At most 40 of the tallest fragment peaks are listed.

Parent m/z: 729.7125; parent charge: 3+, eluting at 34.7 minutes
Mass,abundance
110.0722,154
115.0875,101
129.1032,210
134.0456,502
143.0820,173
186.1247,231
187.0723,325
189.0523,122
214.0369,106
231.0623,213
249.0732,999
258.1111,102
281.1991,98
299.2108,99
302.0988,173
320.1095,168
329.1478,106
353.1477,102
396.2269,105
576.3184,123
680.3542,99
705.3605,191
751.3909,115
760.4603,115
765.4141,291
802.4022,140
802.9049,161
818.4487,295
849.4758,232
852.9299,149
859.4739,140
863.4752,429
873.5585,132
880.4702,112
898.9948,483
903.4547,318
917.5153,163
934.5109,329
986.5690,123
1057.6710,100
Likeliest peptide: GKINYEIVSIAFHGPVAAADD (0.99)
Modifications: none
Calculated monoisotopic mass: 2186.1008 Da
Share of listed intensity explained: 70%
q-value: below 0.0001
Protein: Transcription elongation factor GreA (greA, A0A4P6HQN0)
Fragment matches: 134.05 is y1 +D, 249.07 is y2 +D, 320.11 is y3 +A, 186.12 is b2 +GK, 299.21 is b3 +I, 576.32 is b5 +NY, 705.36 is b6 +E, 818.45 is b7 +I, 917.52 is b8 +V, 765.41 is b14²⁺, 863.48 is b16²⁺ +PV, 898.99 is b17²⁺ +A, 934.51 is b18²⁺ +A, 231.06 is y2-H2O, 302.10 is y3-H2O, 281.20 is b3-H2O, 396.23 is b4-NH3, 115.09 is internal-AA-CO, 143.08 is internal-AA, 187.07 is internal-AD, 258.11 is internal-AAD, 329.15 is internal-AAAD, 110.07 is imm H

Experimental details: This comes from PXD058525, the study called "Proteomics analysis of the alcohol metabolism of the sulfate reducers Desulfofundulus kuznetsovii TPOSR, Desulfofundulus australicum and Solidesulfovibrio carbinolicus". The sample: material: cells; genotype: wild type; treatment: electron donor: ethanol; dose: 20 mM; medium: sulfate basal medium with cobalt and vitamin B12; time: mid-exponential phase. Enzyme: trypsin. Acquisition details: instrument Orbitrap Exploris 480, fragmentation HCD.